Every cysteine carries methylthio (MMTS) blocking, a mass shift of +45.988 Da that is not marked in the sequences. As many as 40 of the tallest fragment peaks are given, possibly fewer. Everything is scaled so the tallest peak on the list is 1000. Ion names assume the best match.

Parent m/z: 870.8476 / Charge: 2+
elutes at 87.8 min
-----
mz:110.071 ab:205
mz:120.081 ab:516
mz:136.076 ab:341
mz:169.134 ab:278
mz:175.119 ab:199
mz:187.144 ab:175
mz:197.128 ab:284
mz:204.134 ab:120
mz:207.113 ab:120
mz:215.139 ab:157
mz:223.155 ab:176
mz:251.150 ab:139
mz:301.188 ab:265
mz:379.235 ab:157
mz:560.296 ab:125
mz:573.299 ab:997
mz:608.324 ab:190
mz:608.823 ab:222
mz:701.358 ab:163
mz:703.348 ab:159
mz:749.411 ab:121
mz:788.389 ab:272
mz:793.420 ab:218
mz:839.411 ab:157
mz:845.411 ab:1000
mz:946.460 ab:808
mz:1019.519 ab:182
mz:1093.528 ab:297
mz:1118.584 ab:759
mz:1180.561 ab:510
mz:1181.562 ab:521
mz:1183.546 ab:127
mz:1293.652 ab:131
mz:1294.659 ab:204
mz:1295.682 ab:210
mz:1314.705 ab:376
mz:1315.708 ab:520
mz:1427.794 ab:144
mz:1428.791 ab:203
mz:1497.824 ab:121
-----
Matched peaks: 136.076 is imm(Y); 839.411 is y7
Rank 1: CDYMDEVTYGELEK
Confidence: 60%
Observed mass: 1739.681 Da

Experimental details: Derived from Rattus norvegicus. The sample: strain: BXH6 recombinant inbred; material: liver; genotype: wild type. For digestion, trypsin was used. Data were collected with HCD fragmentation on Orbitrap Exploris 480.